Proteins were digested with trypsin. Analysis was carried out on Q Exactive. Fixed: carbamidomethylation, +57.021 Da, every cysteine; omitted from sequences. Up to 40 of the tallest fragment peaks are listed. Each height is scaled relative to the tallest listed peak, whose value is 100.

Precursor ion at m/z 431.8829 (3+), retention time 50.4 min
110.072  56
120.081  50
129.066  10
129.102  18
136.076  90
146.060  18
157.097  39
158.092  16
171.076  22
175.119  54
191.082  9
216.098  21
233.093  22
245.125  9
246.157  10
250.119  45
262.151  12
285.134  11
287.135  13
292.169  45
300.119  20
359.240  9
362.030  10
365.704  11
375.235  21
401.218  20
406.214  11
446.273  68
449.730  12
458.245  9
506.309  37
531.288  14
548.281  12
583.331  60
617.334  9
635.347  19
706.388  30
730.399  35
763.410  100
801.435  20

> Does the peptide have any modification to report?
No modifications to list.

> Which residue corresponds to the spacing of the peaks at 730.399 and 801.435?
Gap: 71.036 | Match: alanine (A) | Residue mass: 71.037

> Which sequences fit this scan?
NYTNAFHALSR 0.99

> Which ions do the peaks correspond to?
175.119 y1, 262.151 y2, 375.235 y3, 446.273 y4, 583.331 y5, 292.169 y5^2, 730.399 y6, 365.704 y6^2, 801.435 y7, 401.218 y7^2, 458.245 y8^2, 158.092 y1-NH3, 245.125 y2-NH3, 449.730 y8-NH3^2, 250.119 a2, 216.098 int. TN, 285.134 int. FH, 287.135 int. TNA, 110.072 Imm-H, 120.081 Imm-F, 136.076 Imm-Y